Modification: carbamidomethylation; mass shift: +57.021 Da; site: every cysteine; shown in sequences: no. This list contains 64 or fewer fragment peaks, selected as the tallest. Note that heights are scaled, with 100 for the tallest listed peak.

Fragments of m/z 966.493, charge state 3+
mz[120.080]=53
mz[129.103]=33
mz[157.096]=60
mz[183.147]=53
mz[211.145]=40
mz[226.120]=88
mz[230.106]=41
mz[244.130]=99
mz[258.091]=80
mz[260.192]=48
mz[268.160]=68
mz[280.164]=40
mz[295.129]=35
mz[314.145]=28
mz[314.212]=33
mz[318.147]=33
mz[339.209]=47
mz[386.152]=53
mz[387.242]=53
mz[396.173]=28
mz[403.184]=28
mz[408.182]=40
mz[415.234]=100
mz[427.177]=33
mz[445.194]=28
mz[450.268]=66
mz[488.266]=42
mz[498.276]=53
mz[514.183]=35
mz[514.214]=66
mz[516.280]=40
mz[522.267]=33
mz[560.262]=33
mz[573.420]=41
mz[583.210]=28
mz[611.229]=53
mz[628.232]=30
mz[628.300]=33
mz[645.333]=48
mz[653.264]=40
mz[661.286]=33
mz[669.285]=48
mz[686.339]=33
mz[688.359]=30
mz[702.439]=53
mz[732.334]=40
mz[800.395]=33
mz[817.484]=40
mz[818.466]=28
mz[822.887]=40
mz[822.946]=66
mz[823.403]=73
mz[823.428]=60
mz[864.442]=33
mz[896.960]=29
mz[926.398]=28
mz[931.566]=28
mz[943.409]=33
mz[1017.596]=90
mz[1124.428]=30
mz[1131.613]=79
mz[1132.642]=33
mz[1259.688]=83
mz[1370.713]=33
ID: GVSLPLGFTFSFPCQQNSLDESILLK
Est. probability: 90%
Modifications: only the fixed ones
Chemical formula: C132H205N31O40S
Backbone bonds with an ion: 7 of 25
Protein match: Hexokinase-2 (HK2, P52789)
Protein positions: 593-618
Taxon: Homo sapiens
Order not fixed by the main ion series: G1-V2, L4-Q15, S18-D20, E21-L24, L25-K26
Annotated peaks: 120.080 imm(F), 129.103 a2, 157.096 b2, 226.120 b3-18, 244.130 b3, 260.192 y2, 339.209 b4-18, 386.152 int(PCQ), 415.234 int(PLGF), 445.194 int(SLDE), 516.280 int(PLGFT), 702.439 y6, 1017.596 y9, 1131.613 y10, 1259.688 y11, 1370.713 y12-17

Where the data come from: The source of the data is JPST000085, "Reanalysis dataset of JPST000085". The sample was obtained from Homo sapiens. Conditions of this sample: strain: 585A1 induced pluripotent stem cell line; material: cells. Digestion enzyme: trypsin. Acquisition instrument: TripleTOF 5600.